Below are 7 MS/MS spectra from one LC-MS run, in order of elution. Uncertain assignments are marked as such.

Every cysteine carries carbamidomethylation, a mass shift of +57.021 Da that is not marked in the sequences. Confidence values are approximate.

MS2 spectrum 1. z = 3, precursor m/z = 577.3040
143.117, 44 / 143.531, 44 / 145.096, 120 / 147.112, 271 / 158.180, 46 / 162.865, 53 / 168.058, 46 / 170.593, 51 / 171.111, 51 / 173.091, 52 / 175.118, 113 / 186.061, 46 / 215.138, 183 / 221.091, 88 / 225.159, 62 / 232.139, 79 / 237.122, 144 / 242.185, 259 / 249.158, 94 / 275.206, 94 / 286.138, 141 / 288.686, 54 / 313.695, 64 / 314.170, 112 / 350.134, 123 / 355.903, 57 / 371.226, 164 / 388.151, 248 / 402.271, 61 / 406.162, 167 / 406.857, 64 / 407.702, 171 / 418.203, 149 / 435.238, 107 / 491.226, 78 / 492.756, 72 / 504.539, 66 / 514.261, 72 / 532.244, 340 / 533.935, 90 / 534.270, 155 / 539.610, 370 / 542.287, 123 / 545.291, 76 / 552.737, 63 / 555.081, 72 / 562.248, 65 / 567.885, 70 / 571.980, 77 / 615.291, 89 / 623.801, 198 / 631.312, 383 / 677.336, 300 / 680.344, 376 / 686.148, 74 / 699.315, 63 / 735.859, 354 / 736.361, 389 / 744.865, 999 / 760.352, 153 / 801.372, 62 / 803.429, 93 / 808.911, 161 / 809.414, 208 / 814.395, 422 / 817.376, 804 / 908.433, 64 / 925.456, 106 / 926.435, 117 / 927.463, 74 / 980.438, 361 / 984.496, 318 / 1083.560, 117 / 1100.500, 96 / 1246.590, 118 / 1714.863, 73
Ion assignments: int GI-CO at 143.117, y1 at 147.112, int GI at 171.111, b2-NH3 at 225.159, b2 at 242.185, y2 at 275.206, b3 at 371.226, int EIM(diox)-H2O at 388.151, int EIM(diox) at 406.162, y6 2+ at 407.702, y3 at 435.238, y8 2+ at 492.756, y13 3+ at 539.610, y9 2+ at 542.287, y10-NH3 2+ at 615.291, y10 2+ at 623.801, y5 at 677.336, y11 2+ at 680.344, y12-H2O 2+ at 735.859, y12-H2O 2+ iso1 at 736.361, y12 2+ at 744.865, b7 at 803.429, y13 2+ at 808.911, y13 2+ iso1 at 809.414, y6 at 814.395, y8 at 984.496, y9 at 1083.560, y10 at 1246.590
Peptide call: LKEIM(diox)VGIHNQCKK
How sure: highly likely
Next best: nothing close

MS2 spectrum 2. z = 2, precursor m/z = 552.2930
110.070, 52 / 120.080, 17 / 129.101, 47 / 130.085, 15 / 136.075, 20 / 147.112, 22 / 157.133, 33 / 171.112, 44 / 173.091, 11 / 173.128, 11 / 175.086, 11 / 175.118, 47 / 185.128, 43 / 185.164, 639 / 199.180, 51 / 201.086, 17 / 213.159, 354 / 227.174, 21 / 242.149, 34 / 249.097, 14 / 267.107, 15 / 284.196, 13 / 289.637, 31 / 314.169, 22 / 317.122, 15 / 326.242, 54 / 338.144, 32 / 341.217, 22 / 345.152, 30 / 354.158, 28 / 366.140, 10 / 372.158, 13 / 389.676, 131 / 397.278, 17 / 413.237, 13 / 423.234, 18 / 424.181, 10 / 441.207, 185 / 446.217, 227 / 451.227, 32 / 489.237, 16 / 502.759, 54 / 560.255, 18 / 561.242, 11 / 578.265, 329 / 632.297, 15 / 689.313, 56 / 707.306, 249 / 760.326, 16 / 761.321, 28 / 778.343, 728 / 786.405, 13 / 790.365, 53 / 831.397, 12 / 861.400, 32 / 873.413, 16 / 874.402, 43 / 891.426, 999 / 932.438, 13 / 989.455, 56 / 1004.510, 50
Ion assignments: -
Peptide call: none found

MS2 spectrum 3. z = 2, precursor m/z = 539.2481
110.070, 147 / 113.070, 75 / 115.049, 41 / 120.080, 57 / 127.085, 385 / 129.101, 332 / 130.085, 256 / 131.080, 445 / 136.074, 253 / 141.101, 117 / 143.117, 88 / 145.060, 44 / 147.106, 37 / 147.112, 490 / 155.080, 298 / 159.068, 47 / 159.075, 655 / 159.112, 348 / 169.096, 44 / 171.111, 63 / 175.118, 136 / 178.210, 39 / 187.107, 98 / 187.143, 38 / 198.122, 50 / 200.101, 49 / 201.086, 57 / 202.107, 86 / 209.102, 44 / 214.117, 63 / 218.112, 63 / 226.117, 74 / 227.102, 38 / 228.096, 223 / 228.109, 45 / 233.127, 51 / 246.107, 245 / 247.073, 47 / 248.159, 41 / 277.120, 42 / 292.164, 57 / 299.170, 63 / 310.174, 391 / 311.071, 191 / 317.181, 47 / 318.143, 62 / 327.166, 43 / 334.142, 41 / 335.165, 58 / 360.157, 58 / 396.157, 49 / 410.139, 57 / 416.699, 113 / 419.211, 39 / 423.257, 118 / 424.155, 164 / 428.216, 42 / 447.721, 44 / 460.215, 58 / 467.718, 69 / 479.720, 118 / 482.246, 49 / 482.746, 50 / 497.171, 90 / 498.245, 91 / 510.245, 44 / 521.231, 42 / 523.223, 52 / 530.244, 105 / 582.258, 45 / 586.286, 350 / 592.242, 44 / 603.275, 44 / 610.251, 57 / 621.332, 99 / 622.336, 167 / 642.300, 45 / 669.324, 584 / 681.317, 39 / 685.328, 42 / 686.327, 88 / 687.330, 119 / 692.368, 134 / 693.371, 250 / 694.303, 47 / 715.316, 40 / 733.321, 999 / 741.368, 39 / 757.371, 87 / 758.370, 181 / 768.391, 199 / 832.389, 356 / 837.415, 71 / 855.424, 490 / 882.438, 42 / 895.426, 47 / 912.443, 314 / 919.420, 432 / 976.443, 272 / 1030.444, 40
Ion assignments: y1-H2O at 129.101, y1-NH3 at 130.085, a2 at 131.080, Imm-Y at 136.074, int GS at 145.060, y1 at 147.112, b2 at 159.075, int SV-CO at 159.112, int SV-H2O at 169.096, int SV at 187.107, a3 at 218.112, b3-H2O at 228.096, b3 at 246.107, int M(diox)L at 277.120, y2-H2O at 292.164, y2 at 310.174, int M(ox)M(diox) at 311.071, b4-H2O at 327.166, int SVM(ox) at 334.142, int VM(ox)M(diox) at 410.139, y6 2+ at 416.699, y3 at 423.257, int M(ox)M(diox)L at 424.155, y7-CH4SO 2+ at 428.216, y7 2+ at 460.215, y8-H2O 2+ at 479.720, int SVM(ox)M(diox) at 497.171, int VM(ox)M(diox)L at 523.223, parent-H2O 2+ at 530.244, y4 at 586.286, y5-CH4SO at 669.324, y5 at 733.321, y6-CH4SO at 768.391, y6 at 832.389, y7-CH4SO at 855.424, y8-CH4SO at 912.443, y7 at 919.420, y8 at 976.443
Peptide call: TGSVM(ox)M(diox)LYK
How sure: highly likely
Next best: nothing close

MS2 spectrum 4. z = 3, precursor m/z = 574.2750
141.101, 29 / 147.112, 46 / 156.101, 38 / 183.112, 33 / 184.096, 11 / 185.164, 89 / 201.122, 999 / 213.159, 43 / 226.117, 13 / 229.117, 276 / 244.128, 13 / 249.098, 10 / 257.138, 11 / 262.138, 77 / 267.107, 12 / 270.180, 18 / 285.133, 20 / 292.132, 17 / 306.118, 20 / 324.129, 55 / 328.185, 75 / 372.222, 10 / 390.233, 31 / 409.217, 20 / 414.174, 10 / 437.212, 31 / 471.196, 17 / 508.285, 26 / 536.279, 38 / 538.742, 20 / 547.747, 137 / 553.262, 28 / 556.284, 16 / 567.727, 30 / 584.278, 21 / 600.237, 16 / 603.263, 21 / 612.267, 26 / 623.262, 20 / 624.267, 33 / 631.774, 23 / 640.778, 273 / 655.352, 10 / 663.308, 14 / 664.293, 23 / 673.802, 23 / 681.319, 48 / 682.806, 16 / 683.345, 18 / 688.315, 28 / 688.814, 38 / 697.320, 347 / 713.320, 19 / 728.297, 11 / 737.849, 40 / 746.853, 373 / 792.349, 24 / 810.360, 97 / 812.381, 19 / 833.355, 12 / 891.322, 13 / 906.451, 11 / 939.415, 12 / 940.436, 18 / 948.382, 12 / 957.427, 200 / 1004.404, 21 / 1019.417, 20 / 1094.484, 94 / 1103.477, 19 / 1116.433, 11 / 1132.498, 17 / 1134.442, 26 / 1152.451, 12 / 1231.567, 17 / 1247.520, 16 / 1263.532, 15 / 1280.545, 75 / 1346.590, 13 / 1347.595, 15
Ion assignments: y1 at 147.112, int IV-CO at 185.164, a2 at 201.122, int IV at 213.159, b2 at 229.117, y2-H2O at 244.128, int EH-H2O at 249.098, int HF-CO at 257.138, y2 at 262.138, int EH at 267.107, int VLG at 270.180, int HF at 285.133, int M(diox)K at 292.132, int GEH-H2O at 306.118, int GEH at 324.129, b3 at 328.185, y3-H2O at 372.222, y3 at 390.233, int EHF at 414.174, int LGEH at 437.212, int GEHF at 471.196, y8-H2O 2+ at 538.742, y8 2+ at 547.747, y4 at 553.262, y9-H2O 2+ at 603.263, y9 2+ at 612.267, y10-H2O 2+ at 631.774, y10 2+ at 640.778, y5-H2O at 663.308, y5-NH3 at 664.293, y5 at 681.319, y11-H2O 2+ at 688.315, y11-H2O 2+ iso1 at 688.814, y11 2+ at 697.320, y12-H2O 2+ at 737.849, y12 2+ at 746.853, y6-H2O at 792.349, y6 at 810.360, y7-H2O at 939.415, y7 at 957.427, y8 at 1094.484, y10-NH3 at 1263.532, y10 at 1280.545
Peptide call: DIVLGEHFEQM(diox)KDK
How sure: highly likely
Next best: nothing close

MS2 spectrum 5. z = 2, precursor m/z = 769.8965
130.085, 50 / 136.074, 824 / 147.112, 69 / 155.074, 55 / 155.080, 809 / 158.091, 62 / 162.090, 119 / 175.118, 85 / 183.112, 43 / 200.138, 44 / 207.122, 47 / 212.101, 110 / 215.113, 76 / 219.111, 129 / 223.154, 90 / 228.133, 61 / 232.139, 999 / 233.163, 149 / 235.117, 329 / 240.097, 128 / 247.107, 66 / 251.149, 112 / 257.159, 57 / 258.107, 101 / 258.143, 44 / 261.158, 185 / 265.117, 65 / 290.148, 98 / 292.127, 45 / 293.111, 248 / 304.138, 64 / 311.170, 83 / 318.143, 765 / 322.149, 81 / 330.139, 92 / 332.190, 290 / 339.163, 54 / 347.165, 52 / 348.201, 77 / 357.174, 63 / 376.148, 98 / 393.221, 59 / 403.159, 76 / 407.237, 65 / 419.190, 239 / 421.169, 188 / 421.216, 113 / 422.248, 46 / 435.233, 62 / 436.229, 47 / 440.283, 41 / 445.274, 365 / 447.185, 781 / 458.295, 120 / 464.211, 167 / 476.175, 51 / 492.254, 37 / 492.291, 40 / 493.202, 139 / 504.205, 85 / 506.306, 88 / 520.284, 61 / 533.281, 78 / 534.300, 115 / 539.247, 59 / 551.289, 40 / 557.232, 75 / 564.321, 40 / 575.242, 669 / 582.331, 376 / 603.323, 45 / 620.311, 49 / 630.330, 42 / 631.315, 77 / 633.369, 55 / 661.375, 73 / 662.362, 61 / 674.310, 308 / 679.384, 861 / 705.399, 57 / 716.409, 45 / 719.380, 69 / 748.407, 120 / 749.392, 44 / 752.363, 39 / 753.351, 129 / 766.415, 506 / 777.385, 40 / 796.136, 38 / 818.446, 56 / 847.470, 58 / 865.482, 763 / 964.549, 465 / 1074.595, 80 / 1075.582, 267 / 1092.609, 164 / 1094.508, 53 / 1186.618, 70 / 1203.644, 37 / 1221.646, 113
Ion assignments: y1-NH3 at 130.085, Imm-Y at 136.074, y1 at 147.112, b2 at 155.080, int QV-CO at 200.138, int PH-CO at 207.122, int HI-CO at 223.154, int QV at 228.133, int PH at 235.117, int EQ-H2O at 240.097, int HI at 251.149, y2-H2O at 257.159, int EQ at 258.107, y2-NH3 at 258.143, int YE-CO at 265.117, a3 at 290.148, int YE at 293.111, int SPH-H2O at 304.138, b3 at 318.143, int SPH at 322.149, y3 at 332.190, int EQV-H2O at 339.163, int PHI at 348.201, int EQV at 357.174, int YEQ-H2O at 403.159, a4 at 419.190, int YEQ at 421.169, int VSPH at 421.216, int SPHI at 435.233, int HIGQ at 436.229, y4 at 445.274, b4 at 447.185, int PHIGQ at 533.281, b10-NH3 2+ at 539.247, b5-H2O at 557.232, b5 at 575.242, y5 at 582.331, y6-NH3 at 662.362, b6 at 674.310, y6 at 679.384, y7-H2O at 748.407, y7-NH3 at 749.392, y7 at 766.415, y8-H2O at 847.470, y8 at 865.482, y9 at 964.549, y10-H2O at 1074.595, y10-NH3 at 1075.582, y10 at 1092.609, b10 at 1094.508, y11-H2O at 1203.644, y11 at 1221.646
Peptide call: (+26)-AGYEQVVSPHIGQK
How sure: highly likely
Next best: nothing close

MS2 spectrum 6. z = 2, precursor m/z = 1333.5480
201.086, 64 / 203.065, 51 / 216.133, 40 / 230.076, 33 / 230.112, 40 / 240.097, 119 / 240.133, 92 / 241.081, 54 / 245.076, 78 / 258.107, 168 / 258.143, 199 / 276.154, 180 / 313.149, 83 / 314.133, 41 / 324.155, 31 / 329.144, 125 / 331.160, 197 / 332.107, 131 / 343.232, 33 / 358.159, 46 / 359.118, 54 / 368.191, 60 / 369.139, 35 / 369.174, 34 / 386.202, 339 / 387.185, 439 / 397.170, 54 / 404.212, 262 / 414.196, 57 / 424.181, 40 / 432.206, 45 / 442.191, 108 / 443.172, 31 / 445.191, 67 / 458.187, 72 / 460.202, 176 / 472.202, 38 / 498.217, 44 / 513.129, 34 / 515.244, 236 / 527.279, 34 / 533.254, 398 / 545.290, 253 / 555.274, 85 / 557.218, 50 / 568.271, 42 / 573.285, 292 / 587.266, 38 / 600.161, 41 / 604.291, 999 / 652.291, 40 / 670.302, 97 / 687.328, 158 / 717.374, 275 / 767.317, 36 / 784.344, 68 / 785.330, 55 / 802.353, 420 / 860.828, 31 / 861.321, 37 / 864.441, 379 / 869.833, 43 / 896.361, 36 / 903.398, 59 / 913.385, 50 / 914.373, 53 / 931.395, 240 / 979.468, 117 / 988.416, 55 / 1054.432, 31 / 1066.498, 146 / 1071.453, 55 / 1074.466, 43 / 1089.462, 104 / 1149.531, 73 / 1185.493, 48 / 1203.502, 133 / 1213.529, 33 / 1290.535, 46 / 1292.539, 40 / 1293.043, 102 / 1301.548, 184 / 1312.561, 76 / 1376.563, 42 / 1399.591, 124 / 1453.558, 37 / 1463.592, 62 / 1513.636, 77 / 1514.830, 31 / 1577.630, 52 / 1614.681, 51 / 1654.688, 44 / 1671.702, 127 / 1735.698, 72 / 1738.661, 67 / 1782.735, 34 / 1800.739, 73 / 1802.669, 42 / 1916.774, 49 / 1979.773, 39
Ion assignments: int AE at 201.086, int SD at 203.065, b2 at 216.133, int ND at 230.076, int EQ-CO at 230.112, int EQ-H2O at 240.097, int DE at 245.076, int EQ at 258.107, y2-H2O at 258.143, y2 at 276.154, b3-H2O at 313.149, b3-NH3 at 314.133, int AEQ at 329.144, b3 at 331.160, int SDE at 332.107, int DEI at 358.159, int NDE at 359.118, y3-H2O at 386.202, y3-NH3 at 387.185, y3 at 404.212, a4 at 432.206, b4-H2O at 442.191, b4-NH3 at 443.172, int SDEI at 445.191, int AEQE at 458.187, b4 at 460.202, int DEIN at 472.202, int M(diox)M(ox)SD at 513.129, y4-H2O at 515.244, y4 at 533.254, a5 at 545.290, b5-H2O at 555.274, b5 at 573.285, y5-NH3 at 587.266, y5 at 604.291, b6-NH3 at 670.302, b6 at 687.328, y6 at 717.374, b7-H2O at 784.344, b7-NH3 at 785.330, b7 at 802.353, y7 at 864.441, a8 at 903.398, b8-H2O at 913.385, b8-NH3 at 914.373, b8 at 931.395, y8 at 979.468, b9 at 988.416, y9 at 1066.498, b10-H2O at 1071.453, b10 at 1089.462, y10-CH4SO at 1149.531, b11-H2O at 1185.493, b11 at 1203.502, y10 at 1213.529, b12 at 1290.535, parent-CH4SO 2+ at 1301.548, y11-CH4SO at 1312.561, y11 at 1376.563, y12-CH4SO at 1399.591, b13 at 1453.558, y12 at 1463.592, y13-CH4SO at 1513.636, y13 at 1577.630, y14-CH4SO at 1614.681, y15-CH4SO at 1671.702, y15 at 1735.698, b16-CH4SO at 1738.661, y16-CH4SO at 1800.739, b16 at 1802.669, y17 at 1979.773
Peptide call: KSDEINDEGTNSM(diox)M(ox)SDFIAEQEK
How sure: highly likely
Next best: nothing close

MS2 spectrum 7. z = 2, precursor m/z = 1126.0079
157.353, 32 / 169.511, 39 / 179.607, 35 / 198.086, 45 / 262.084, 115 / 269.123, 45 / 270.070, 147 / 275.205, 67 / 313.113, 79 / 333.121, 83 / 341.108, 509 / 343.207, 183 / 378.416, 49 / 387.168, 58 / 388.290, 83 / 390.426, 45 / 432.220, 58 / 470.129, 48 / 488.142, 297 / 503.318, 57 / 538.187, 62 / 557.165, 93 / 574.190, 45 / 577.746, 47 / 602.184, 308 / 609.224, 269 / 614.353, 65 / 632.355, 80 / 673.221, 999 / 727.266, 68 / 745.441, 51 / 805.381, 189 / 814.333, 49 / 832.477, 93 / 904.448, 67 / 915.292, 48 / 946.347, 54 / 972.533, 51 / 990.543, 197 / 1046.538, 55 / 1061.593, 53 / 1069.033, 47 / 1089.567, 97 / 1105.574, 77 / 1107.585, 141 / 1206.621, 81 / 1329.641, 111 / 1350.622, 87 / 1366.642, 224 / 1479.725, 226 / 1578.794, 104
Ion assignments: int M(ox)N at 262.084, b3 at 270.070, y2 at 275.205, a4 at 313.113, int AM(ox)N at 333.121, b4 at 341.108, y3 at 388.290, b5-H2O at 470.129, b5 at 488.142, y4 at 503.318, b6-CH4SO at 538.187, a6 at 574.190, b6 at 602.184, b7-CH4SO at 609.224, y5-H2O at 614.353, y5 at 632.355, b7 at 673.221, y6 at 745.441, y7 at 832.477, y9-H2O at 972.533, y9 at 990.543, y10 at 1105.574, y11 at 1206.621, y12 at 1366.642, y13 at 1479.725, y14 at 1578.794
Peptide call: DN(-nh3)GAM(ox)NAVICTDGTSIEDLKK
How sure: more likely than not
Next best: nothing close

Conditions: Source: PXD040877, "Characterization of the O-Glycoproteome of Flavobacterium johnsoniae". Sampled organism(s): Flavobacterium johnsoniae UW101. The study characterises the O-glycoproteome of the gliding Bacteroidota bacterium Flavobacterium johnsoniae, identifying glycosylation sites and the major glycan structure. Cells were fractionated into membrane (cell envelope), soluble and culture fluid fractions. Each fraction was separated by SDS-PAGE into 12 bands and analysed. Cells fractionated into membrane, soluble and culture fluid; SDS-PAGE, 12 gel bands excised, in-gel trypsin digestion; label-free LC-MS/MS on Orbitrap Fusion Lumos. The sample: strain: UW101; material: soluble fraction; extract: SDS-PAGE gel bands, trypsin digest. enzyme=trypsin. MS/MS acquired on Orbitrap Fusion Lumos.